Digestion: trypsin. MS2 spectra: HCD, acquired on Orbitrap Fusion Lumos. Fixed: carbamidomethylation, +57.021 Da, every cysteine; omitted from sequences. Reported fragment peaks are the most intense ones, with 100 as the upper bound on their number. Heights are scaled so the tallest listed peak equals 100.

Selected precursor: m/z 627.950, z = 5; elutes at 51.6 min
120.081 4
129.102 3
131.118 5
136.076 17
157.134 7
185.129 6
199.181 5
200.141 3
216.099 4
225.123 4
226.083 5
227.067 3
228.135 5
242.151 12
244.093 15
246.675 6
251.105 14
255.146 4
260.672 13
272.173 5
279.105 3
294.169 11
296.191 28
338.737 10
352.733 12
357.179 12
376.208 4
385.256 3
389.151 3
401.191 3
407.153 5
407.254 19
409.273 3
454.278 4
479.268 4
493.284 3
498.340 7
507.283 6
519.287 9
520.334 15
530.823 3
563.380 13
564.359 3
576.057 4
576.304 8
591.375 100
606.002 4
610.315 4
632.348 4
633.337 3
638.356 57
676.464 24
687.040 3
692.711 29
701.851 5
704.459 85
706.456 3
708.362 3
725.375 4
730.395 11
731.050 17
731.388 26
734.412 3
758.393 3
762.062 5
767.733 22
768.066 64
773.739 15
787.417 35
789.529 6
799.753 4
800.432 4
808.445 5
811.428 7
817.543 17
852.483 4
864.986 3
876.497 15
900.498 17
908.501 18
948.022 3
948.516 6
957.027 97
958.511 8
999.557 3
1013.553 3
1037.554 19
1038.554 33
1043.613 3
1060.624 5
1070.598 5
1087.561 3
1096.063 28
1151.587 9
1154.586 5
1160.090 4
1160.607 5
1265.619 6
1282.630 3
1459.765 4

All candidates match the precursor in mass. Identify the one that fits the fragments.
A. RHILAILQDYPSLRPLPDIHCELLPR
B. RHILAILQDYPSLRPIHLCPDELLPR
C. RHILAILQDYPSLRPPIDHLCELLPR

RHILAILQDYPSLRPPIDHLCELLPR, option C. Series b and y, matched ions: 33 for A, 30 for B and 35 for C.

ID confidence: 99%
Labelled peaks: 272.17 y2+, 385.26 y3+, 498.34 y4+, 787.42 y6+, 900.50 y7+, 1037.55 y8+, 519.29 y8++, 633.34 y10++, 1459.77 y12+, 730.40 y12++, 808.45 y13++, 864.99 y14++, 908.50 y15++, 606.00 y15+++, 957.03 y16++, 638.36 y16+++, 1038.55 y17++, 692.71 y17+++, 1096.06 y18++, 731.05 y18+++, 1160.09 y19++, 773.74 y19+++, 811.43 y20+++, 294.17 b2+, 407.25 b3+, 520.33 b4+, 260.67 b4++, 591.38 b5+, 296.19 b5++, 704.46 b6+, 352.73 b6++, 817.54 b7+, 409.27 b7++, 1060.62 b9+, 530.82 b9++, 255.15 y2-NH3+, 948.02 y16-H2O++, 948.52 y16-NH3++, 1087.56 y18-NH3++, 1151.59 y19-NH3++, 1043.61 b9-NH3+, 563.38 a5+, 676.46 a6+, 157.13 LA-CO internal, 185.13 LA internal, 216.10 QD-CO internal, 242.15 LQ internal, 244.09 QD internal, 357.18 LQD internal, 454.28 PSLR internal, 136.08 Y immonium, 731.39 y18+++ M+1